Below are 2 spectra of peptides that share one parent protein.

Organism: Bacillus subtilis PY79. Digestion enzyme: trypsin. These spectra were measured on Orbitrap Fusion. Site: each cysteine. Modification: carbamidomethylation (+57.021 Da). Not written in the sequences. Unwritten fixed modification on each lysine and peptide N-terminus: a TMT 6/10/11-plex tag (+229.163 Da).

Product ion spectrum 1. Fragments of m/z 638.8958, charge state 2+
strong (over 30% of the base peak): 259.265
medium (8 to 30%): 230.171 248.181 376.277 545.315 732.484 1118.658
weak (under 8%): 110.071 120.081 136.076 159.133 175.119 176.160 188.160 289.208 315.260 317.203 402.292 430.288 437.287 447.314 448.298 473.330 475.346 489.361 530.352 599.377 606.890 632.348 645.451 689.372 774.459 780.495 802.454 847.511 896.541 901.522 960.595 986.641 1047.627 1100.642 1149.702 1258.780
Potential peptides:
1. SLN[Deamidated]SGIVK (secure, 99%)
Fragment assignments: {"intact tag": 230.171, "b3": 545.315, "y5": 732.484, "y1": 376.277, "b1": 317.203, "y6": 847.511, "y2": 475.346, "b2": 430.288, "b6": 802.454, "b5": 689.372, "a2": 402.292, "a6": 774.459, "b7": 901.522, "a1": 289.208, "y4": 645.451, "y7": 960.595, "b4": 632.348}

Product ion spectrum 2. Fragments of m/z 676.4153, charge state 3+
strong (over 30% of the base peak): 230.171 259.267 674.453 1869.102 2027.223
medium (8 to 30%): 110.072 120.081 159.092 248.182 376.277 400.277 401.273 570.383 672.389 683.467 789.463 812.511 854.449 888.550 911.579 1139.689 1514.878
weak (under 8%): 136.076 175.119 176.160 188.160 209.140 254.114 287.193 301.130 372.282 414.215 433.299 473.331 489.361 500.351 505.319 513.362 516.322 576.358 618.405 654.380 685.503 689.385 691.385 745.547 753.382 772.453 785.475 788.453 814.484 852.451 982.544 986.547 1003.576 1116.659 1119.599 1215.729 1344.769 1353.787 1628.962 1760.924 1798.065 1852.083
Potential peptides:
1. GLIGLEVLDVDAAKR (secure, 99%)
Fragment assignments: {"p": 2027.223, "intact tag": 230.171, "y4": 674.453, "y6": 888.550, "b6": 812.511, "b4": 570.383, "b9": 1139.689, "y12": 1514.878, "b7": 911.579, "b5": 683.467, "b2": 400.277, "y9": 1215.729, "y8": 1116.659, "y7": 1003.576, "b3": 513.362, "y1": 175.119, "b11": 1353.787, "b1": 287.193, "y7-17": 986.547, "y13^2+": 814.484, "a2": 372.282, "y10": 1344.769, "y5-17": 772.453}

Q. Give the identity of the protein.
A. Pyruvate kinase (pyk, P80885).

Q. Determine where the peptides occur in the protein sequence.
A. GLIGLEVLDVDAAKR (126-140), SLNSGIVK (439-446).

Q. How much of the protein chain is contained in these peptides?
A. 23 of 585 amino acid residues (4%).